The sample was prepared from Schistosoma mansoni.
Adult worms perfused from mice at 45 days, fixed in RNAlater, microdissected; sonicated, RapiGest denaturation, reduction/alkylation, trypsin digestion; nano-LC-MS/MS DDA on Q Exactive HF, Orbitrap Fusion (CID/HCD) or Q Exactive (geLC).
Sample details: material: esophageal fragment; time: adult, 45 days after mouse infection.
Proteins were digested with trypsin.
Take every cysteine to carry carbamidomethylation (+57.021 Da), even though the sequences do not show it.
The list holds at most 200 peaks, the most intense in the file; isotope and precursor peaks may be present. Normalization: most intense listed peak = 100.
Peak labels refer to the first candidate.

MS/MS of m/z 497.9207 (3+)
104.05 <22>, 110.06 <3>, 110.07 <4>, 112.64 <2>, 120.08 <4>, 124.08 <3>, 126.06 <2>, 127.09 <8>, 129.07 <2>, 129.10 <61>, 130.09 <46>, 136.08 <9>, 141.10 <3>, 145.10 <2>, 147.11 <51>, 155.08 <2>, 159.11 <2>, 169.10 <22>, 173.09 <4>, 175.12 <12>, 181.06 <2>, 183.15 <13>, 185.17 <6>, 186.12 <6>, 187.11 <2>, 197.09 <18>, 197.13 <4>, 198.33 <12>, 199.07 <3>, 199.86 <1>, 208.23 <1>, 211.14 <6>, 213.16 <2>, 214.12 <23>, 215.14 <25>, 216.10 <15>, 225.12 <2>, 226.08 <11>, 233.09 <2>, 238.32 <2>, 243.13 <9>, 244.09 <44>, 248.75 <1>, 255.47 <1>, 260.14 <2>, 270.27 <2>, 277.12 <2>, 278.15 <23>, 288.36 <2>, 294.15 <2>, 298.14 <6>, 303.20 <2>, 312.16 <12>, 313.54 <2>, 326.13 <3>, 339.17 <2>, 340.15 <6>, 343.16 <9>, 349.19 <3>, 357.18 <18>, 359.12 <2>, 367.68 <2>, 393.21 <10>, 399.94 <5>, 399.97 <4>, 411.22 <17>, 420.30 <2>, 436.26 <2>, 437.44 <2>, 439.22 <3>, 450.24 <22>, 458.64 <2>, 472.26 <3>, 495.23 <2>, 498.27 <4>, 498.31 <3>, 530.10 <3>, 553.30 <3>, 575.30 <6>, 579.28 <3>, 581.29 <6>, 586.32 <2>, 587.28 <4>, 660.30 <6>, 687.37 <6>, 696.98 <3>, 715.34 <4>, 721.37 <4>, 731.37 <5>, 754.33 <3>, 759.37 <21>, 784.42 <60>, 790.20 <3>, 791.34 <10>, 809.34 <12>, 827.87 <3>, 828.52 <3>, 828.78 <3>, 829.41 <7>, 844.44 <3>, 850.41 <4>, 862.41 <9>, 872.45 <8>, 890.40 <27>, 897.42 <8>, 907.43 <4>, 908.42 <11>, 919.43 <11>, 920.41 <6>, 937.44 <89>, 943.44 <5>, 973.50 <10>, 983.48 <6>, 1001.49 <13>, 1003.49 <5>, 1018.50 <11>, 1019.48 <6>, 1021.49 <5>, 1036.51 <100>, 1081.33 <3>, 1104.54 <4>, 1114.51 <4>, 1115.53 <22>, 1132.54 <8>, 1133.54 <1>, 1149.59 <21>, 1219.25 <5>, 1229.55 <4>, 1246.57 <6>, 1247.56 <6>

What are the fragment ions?
imm M at 104.05; y1-H2O at 129.10; y1-NH3 at 130.09; int. TA-CO at 145.10; y1 at 147.11; int. TA-H2O at 155.08; int. VS-CO at 159.11; int. VS-H2O at 169.10; int. TA at 173.09; int. IV-CO at 185.17; a2 at 186.12; int. VS at 187.11; b2-NH3 at 197.09; int. IV at 213.16; b2 at 214.12; int. EI-CO at 215.14; int. NE-CO at 216.10; int. EI-H2O at 225.12; int. NE-H2O at 226.08; int. EI at 243.13; int. NE at 244.09; y2-H2O at 260.14; y2 at 278.15; b3-NH3 at 326.13; int. NEI-H2O at 339.17; b3 at 343.16; y3 at 349.19; int. NEI at 357.18; b4-NH3 at 439.22; y4 at 450.24; y10^2 at 575.30; y6 at 721.37; y7 at 850.41; y8-H2O at 919.43; y8-NH3 at 920.41; y8 at 937.44; y9-H2O at 1018.50; y9-NH3 at 1019.48; y9 at 1036.51; y10 at 1149.59

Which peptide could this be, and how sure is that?
VNEIVSERDTAMK [high, 99%]